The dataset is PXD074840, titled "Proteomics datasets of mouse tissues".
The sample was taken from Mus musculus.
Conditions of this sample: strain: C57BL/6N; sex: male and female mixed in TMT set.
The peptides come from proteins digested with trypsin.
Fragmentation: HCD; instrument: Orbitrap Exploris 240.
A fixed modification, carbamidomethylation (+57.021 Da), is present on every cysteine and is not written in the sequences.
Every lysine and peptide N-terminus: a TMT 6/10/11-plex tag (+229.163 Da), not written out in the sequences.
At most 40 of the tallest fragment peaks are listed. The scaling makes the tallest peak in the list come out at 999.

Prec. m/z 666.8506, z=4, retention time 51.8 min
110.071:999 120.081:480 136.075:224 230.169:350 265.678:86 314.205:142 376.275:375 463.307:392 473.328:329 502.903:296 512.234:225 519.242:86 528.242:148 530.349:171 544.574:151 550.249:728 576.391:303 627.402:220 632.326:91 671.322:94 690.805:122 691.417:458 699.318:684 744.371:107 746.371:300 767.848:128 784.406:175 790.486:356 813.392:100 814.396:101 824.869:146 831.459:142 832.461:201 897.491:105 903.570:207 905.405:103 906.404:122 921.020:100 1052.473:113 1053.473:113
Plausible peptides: {"ECINHGDLNDHNILVDLSK": "almost certain"}
Modifications: only the fixed ones
Cleavages seen: 13 of 18
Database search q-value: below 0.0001
Source protein: Hydroxylysine kinase (Hykk, Q5U5V2)
Species: Mus musculus
Neutral mass: 2663.373 Da
Order not shown by the fragments: E1-C2, H5-D7, L8-D10
Annotation:
- 110.071: Imm-H
- 230.169: whole tag
- 376.275: y1
- 463.307: y2
- 512.234: b11+++
- 519.242: b2
- 528.242: b7++
- 550.249: b12+++
- 576.391: y3
- 632.326: b3
- 690.805: b10-NH3++
- 691.417: y4
- 699.318: b10++
- 746.371: b4
- 767.848: b11++
- 790.486: y5
- 824.869: b12++
- 903.570: y6